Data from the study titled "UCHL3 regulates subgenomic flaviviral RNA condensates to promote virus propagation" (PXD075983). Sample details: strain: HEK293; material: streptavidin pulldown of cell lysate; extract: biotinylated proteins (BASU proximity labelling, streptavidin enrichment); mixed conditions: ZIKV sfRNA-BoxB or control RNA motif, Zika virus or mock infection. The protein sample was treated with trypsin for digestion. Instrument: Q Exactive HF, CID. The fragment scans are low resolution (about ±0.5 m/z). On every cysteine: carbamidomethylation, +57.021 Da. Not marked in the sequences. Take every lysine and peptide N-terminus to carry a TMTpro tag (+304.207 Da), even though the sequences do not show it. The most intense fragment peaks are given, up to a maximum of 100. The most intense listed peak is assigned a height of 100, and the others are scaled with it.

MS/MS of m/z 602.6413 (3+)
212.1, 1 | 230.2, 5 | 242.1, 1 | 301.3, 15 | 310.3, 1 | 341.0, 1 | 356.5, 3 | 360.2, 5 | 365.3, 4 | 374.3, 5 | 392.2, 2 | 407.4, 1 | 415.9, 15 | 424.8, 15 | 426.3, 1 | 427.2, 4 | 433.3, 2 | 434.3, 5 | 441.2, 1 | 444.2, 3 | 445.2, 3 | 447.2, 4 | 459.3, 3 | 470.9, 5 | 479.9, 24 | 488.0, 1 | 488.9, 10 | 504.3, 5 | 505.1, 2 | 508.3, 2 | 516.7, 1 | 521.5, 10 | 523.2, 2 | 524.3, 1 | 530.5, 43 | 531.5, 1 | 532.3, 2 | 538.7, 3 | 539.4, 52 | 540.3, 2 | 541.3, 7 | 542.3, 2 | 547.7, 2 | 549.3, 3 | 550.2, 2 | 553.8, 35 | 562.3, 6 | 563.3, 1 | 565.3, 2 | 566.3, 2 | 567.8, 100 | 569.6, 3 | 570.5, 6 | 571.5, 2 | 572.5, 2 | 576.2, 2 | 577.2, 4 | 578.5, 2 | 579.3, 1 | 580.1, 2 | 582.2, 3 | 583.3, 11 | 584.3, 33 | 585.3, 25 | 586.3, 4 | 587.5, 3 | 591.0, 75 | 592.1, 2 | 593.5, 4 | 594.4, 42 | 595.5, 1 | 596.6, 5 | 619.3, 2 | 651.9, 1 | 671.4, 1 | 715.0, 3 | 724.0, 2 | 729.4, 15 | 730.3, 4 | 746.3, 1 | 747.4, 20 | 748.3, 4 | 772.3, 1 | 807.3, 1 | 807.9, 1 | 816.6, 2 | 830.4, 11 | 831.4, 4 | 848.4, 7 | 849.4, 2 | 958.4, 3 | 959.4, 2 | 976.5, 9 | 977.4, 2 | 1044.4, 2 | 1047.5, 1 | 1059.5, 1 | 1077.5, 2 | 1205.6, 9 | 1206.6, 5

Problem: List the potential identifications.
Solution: EQGQTQTQPGSGQR
Conf.: 99%

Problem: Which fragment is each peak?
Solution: 301.3 [y6 2+], 360.2 [y3], 365.3 [y7 2+], 415.9 [y8 2+], 424.8 [b5 2+], 434.3 [b1], 447.2 [y4], 479.9 [y9 2+], 488.9 [b6 2+], 504.3 [y5], 505.1 [y5 isotope], 521.5 [y10-H2O 2+], 530.5 [y10 2+], 539.4 [b7 2+], 562.3 [b2], 563.3 [b2 isotope], 583.3 [y6-H2O], 594.4 [y11 2+], 724.0 [b11 2+], 729.4 [y7], 747.4 [b4], 748.3 [b4 isotope], 830.4 [y8], 848.4 [b5], 849.4 [b5 isotope], 976.5 [b6], 977.4 [b6 isotope], 1205.6 [b8], 1206.6 [b8 isotope]